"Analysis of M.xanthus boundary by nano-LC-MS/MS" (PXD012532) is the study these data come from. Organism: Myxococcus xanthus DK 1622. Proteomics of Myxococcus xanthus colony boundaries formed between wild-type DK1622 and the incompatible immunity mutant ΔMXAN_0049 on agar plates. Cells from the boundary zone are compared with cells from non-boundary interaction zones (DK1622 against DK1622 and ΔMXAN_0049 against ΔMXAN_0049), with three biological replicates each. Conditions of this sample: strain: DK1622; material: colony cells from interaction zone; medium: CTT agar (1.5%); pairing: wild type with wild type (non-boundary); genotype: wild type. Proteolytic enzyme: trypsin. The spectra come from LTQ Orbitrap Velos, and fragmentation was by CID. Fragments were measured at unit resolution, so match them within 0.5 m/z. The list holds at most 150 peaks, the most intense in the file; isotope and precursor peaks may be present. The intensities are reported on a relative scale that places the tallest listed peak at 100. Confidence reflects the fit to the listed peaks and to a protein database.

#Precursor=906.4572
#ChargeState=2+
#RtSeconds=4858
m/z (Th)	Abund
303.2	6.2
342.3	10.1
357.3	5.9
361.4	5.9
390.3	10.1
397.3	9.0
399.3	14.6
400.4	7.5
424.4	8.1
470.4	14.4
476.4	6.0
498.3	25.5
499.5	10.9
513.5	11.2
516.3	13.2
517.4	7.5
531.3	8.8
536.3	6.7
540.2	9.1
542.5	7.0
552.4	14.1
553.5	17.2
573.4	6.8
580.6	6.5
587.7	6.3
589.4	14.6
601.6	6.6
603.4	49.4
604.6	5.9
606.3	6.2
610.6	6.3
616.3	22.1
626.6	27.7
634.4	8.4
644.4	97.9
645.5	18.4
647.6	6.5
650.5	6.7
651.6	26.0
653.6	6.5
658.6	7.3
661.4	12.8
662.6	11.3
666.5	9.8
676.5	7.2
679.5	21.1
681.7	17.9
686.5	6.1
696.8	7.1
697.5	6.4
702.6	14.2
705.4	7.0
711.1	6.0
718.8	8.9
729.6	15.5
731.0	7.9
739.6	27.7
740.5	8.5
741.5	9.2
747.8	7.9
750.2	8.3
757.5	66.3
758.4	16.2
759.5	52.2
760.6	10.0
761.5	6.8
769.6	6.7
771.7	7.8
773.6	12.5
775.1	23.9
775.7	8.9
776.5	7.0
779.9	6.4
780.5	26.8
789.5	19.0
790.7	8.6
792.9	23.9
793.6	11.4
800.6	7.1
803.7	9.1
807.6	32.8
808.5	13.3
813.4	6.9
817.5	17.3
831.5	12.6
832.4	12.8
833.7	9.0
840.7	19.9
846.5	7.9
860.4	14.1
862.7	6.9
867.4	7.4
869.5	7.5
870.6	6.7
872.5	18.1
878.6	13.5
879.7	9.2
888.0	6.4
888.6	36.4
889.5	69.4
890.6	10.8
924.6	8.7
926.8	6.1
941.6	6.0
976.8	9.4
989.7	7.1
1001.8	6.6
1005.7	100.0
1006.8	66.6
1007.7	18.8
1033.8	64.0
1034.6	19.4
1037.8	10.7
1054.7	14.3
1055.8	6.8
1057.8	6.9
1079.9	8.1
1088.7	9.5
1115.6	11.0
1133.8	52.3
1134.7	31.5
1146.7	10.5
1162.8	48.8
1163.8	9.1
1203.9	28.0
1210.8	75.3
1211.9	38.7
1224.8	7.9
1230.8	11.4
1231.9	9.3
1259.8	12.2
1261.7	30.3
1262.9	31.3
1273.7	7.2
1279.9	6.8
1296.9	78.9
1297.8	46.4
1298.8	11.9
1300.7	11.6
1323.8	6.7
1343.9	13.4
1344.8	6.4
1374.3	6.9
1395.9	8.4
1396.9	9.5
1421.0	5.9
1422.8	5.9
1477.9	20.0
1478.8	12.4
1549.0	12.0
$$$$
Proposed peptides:
* SDITVYQPELLYTGGR (99%)
Mods: none
Formula: C81H126N20O27
Calculated mass: 1810.9101 Da
Backbone bonds with an ion: 8 of 15
Neutral mass: 1810.900 Da
Residues whose order the peaks leave open: S1-T4, P8-E9, T13-R16
What each peak is:
* 390.3 = y4
* 553.5 = y5
* 666.5 = y6
* 1005.7 = y9
* 1133.8 = y10
* 1296.9 = y11
* 1395.9 = y12
* 679.5 = b6
* 807.6 = b7
* 1033.8 = b9
* 1146.7 = b10
* 1259.8 = b11
* 1422.8 = b12
* 1279.9 = y11-NH3
* 399.3 = b4-H2O
* 661.4 = b6-H2O
* 789.5 = b7-H2O
* 651.6 = a6
* 808.5 = b7 iso1
* 1006.8 = y9 iso1
* 1134.7 = y10 iso1
* 1297.8 = y11 iso1